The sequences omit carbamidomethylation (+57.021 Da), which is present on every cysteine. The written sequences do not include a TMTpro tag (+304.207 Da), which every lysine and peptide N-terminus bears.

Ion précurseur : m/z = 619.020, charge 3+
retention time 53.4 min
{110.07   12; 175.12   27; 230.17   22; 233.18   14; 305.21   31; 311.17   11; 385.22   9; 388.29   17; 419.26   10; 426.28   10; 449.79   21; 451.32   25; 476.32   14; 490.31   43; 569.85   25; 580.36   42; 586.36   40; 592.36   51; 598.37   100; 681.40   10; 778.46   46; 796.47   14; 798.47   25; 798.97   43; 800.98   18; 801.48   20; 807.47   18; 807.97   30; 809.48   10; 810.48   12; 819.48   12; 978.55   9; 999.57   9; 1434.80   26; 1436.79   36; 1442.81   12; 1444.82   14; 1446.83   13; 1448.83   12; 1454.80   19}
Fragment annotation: y1+ at 175.12, y5+ at 598.37, y9+ at 1436.79, b1+ at 419.26, b2++ at 426.28, b3++ at 490.31, y3-NH3+ at 385.22, y6-H3PO4+ at 681.40, y7-H3PO4+ at 778.46, b5-H3PO4++ at 580.36, precursor-H3PO4+++ at 586.36, int(PVN) at 311.17, whole tag at 305.21
Leading candidate: NKQPT(ph)PVNIR - 99%
Mods: phosphorylation on T5
Calculated mass: 1854.0374 Da
Cleavages seen: 5 of 9
Source protein: Chromatin target of PRMT1 protein (CHTOP, Q9Y3Y2)
Residues whose order the peaks leave open: P4-T5, P6-I9

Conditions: Sample from Homo sapiens. Experimental condition: material: cortical organoids. enzyme=trypsin. Mass spectrometer: Orbitrap Fusion Lumos. Fragmentation method: HCD.